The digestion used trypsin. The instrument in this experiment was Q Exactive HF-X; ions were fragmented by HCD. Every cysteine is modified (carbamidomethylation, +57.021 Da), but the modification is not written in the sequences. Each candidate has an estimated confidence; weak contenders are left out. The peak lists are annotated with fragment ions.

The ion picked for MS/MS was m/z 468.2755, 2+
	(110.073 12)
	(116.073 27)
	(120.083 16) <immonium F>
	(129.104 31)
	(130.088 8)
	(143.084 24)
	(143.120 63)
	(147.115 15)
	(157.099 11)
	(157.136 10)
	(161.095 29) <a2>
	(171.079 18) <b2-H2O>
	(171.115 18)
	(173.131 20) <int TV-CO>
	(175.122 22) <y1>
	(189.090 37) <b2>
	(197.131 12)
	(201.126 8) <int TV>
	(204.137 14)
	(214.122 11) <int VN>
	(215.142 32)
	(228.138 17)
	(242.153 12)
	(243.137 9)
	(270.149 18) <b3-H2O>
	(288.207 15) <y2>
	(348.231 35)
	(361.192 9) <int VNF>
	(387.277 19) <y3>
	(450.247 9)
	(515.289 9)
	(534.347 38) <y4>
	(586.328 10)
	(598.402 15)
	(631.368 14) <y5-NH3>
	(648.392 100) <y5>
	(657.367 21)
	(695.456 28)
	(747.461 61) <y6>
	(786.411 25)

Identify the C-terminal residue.
Arginine (R)

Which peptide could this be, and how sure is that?
STVNFVLR
Est. probability: 0.99
Close rivals: none